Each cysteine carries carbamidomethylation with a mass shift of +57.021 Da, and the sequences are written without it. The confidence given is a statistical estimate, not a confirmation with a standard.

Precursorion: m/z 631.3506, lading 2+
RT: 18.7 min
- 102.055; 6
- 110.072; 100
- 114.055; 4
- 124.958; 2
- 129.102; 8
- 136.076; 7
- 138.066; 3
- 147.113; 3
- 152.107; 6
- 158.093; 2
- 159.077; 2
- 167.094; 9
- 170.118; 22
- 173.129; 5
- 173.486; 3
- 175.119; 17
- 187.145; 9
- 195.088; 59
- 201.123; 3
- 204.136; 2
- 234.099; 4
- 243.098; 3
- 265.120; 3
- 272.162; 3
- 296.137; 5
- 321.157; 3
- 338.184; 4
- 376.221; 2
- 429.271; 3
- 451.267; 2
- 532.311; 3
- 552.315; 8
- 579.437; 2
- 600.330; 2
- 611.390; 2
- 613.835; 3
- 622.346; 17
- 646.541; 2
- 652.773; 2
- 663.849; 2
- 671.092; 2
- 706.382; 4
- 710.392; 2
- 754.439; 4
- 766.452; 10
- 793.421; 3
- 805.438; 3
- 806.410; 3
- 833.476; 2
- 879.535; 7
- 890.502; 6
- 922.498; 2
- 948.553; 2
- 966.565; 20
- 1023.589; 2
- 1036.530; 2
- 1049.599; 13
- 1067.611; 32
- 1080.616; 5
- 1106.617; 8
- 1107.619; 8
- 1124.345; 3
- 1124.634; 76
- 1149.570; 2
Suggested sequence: HGTSLK[hydroxyisobutyryl]TLYR, 90%
Modified residues: hydroxyisobutyrylation on K6
Elemental formula: C56H92N16O17
Error: +3.2 ppm
Backbone bonds with an ion: 9 of 9
Peaks accounted for: {"110.072": "H immonium", "136.076": "Y immonium", "158.093": "y1-NH3", "159.077": "int GT", "167.094": "a2", "173.129": "int SL-CO", "175.119": "y1", "195.088": "b2", "201.123": "int SL", "296.137": "b3", "321.157": "y2-NH3", "338.184": "y2", "429.271": "int LK[hydroxyisobutyryl]T", "451.267": "y3", "552.315": "y4", "622.346": "precursor-H2O^2+", "710.392": "b6", "766.452": "y5", "793.421": "b7-H2O", "879.535": "y6", "948.553": "y7-H2O", "966.565": "y7", "1049.599": "y8-H2O", "1067.611": "y8", "1106.617": "y9-H2O", "1107.619": "y9-NH3", "1124.634": "y9"}

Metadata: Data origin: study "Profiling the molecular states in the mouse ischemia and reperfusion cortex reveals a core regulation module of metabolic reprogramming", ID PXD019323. Species of origin: Mus musculus. Enzyme: trypsin. Instrument: Q Exactive Plus, HCD.